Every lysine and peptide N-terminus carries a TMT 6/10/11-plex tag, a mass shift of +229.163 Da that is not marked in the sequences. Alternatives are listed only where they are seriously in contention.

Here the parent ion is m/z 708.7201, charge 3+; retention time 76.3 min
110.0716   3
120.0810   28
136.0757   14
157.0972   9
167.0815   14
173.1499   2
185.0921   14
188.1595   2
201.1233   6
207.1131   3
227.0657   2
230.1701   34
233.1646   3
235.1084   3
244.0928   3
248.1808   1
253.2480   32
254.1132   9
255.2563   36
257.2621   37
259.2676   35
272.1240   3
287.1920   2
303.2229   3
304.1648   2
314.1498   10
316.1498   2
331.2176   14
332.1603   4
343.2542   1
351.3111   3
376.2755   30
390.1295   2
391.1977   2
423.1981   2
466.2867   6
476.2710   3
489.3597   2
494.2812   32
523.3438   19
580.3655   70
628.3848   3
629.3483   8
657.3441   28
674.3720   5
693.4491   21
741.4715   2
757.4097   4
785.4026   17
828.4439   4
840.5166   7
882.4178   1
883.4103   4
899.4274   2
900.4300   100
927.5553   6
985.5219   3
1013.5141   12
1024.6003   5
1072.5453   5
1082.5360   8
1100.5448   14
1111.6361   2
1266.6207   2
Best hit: TYYQDISPSFLGFK
Assignment confidence: confident
Could also be: -
Chemical formula: C96[13C]8H152N18[15N]2O27; Monoisotopic mass: 2123.1345 Da; Share of listed intensity explained: 76%; Protein: Dirigent protein (KIW84_032295, A0A9D4XSX2); Residues: 25-38; Precursor neutral mass: 2123.138 Da; Peptide ends: one end was not made by the enzyme
Peak assignments:
imm F	120.08
imm Y	136.08
int(SP-CO)	157.10
int(SP-H2O)	167.08
int(SP)	185.09
int(IS)	201.12
int(SF-CO)	207.11
whole tag	230.17
int(SF)	235.11
int(QD)	244.09
int(SPS-H2O)	254.11
int(SPS)	272.12
a1	303.22
int(PSF-H2O)	314.15
int(DIS)	316.15
b1	331.22
int(PSF)	332.16
y1	376.28
a2	466.29
b2-H2O	476.27
b2	494.28
y2	523.34
y3	580.37
a3	629.35
b3	657.34
y4	693.45
a4	757.41
b4	785.40
y5	840.52
b5-H2O	882.42
b5-NH3	883.41
b5	900.43
y6	927.56
a6	985.52
b6	1013.51
y7	1024.60
a7	1072.55
b7-H2O	1082.54
b7	1100.54
y8	1111.64
b9-H2O	1266.62

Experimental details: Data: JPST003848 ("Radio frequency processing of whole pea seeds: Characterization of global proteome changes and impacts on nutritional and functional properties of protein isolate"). Organism: Lathyrus oleraceus subsp. oleraceus. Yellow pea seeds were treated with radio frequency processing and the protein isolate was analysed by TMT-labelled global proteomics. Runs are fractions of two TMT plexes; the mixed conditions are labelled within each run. Experimental condition: material: seed protein isolate. The protease used was trypsin. The mass spectrometer was Q Exactive.